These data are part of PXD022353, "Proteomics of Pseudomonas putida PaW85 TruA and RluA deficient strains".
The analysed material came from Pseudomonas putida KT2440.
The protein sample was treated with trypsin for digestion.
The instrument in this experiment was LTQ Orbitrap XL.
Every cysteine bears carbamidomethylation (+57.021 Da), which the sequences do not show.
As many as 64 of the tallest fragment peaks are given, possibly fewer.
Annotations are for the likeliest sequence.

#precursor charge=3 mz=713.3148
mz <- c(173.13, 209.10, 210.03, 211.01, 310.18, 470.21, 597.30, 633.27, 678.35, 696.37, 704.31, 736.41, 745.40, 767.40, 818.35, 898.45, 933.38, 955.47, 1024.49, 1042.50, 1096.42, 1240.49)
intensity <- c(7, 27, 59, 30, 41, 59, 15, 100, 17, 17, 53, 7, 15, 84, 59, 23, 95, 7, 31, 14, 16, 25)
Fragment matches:
m/z 310.18: y2+ +YK
m/z 470.21: y3+ +C
m/z 633.27: y4+ +Y
m/z 704.31: y5+ +A
m/z 818.35: y6+ +N
m/z 933.38: y7+ +D
m/z 1240.49: y10+ +GSY
m/z 597.30: b6+
m/z 696.37: b7+ +V
m/z 767.40: b8+ +A
m/z 898.45: b9+ +M
m/z 955.47: b10+ +G
m/z 1042.50: b11+ +S
m/z 678.35: b7-H2O+
m/z 1024.49: b11-H2O+
m/z 173.13: a2+
Assignment: VTASHTVAMGSYDNAYCYK
Assignment confidence: 0.99
Mods: only the fixed ones
Monoisotopic mass: 2136.9245 Da
Error: -0.9 ppm
Matched intensity: 81%
Stretches of unproven order: V1-T6, Y18-K19